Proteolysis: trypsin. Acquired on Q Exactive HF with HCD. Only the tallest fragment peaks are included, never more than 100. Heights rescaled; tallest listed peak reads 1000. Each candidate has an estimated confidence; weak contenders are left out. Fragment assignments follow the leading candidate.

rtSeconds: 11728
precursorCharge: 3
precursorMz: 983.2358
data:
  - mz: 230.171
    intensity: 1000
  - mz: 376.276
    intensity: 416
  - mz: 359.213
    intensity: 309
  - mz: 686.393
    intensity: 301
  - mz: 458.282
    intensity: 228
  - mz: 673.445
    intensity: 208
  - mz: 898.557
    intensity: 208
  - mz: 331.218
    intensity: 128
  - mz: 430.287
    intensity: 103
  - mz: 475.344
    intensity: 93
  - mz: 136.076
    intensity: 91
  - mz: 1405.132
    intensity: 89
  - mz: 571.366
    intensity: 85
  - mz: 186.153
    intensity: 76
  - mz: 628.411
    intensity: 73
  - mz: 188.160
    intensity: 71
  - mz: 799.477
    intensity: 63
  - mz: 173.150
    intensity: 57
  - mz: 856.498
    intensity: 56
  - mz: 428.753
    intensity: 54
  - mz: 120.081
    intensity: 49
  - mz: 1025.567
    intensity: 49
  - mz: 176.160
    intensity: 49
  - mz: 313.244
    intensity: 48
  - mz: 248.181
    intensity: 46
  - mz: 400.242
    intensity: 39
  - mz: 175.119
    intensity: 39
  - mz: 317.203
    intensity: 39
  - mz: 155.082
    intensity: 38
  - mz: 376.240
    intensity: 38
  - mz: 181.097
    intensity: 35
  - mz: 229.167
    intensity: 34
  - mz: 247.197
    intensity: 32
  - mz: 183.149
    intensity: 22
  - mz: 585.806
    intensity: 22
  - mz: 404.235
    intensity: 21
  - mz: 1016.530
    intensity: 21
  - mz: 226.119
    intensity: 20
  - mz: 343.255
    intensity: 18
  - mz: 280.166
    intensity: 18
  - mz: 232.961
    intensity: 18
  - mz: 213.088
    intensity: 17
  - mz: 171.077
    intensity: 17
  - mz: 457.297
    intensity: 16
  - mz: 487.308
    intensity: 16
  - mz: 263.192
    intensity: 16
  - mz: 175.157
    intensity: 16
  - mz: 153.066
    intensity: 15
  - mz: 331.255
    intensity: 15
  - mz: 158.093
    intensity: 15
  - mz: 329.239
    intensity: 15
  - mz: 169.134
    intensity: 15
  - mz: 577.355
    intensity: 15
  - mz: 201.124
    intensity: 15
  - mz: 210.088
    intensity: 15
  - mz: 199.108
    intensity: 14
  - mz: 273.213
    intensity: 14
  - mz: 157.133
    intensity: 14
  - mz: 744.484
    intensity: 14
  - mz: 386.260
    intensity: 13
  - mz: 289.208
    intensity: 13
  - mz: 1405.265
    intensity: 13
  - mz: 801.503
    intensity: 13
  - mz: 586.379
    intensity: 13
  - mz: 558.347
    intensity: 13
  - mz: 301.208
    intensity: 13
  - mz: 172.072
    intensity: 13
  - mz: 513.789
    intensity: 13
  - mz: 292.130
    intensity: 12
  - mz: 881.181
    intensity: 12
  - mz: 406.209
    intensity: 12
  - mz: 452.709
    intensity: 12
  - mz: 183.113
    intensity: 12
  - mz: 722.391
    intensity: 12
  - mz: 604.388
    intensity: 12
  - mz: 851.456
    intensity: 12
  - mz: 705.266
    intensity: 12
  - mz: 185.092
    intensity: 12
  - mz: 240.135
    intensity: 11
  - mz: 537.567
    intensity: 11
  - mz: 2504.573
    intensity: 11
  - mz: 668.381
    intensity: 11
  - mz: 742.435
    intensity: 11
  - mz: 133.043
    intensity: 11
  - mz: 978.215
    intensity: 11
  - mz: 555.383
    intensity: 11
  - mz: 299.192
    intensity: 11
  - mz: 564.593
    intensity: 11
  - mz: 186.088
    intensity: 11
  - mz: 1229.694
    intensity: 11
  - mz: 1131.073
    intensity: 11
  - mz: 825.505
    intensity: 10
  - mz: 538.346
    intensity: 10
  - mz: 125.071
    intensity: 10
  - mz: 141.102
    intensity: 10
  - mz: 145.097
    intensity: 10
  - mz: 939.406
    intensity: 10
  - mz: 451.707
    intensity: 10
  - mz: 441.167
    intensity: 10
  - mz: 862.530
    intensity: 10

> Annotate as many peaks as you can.
376.276 (y(1)), 475.344 (y(2)), 673.445 (y(4)), 744.484 (y(5)), 801.503 (y(6)), 898.557 (y(7)), 628.411 (y(8)^2), 359.213 (b(1)), 458.282 (b(2)), 571.366 (b(3)), 686.393 (b(4)), 799.477 (b(5)), 856.498 (b(6)), 1016.530 (b(7)), 1025.567 (b(14)^2), 668.381 (b(4)-H2O), 331.218 (a(1)), 430.287 (a(2)), 155.082 (internal PG), 181.097 (internal PT-H2O), 183.113 (internal TV-H2O), 199.108 (internal PT), 201.124 (internal TV), 226.119 (internal PGA), 487.308 (internal EK[TMT6plex]), 133.043 (imm. C(cam)), 136.076 (imm. Y), 230.171 (whole tag)

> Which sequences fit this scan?
[TMT6plex]-EVIDLGC[Carbamidomethyl]TAVYLEK[TMT6plex]PGAPTVK[TMT6plex]
Match confidence: 99%

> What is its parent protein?
Gfo/Idh/MocA-like oxidoreductase N-terminal domain-containing protein (EHUX00137_LOCUS18979, A0A6V2RGI0), residues 152 to 172.

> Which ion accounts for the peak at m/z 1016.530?
That peak, m/z 1016.530, is b(7): the first 7 residues (EVIDLGC), charge 1+.

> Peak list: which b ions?
b1, b2, b3, b4, b5, b6, b7 and b14.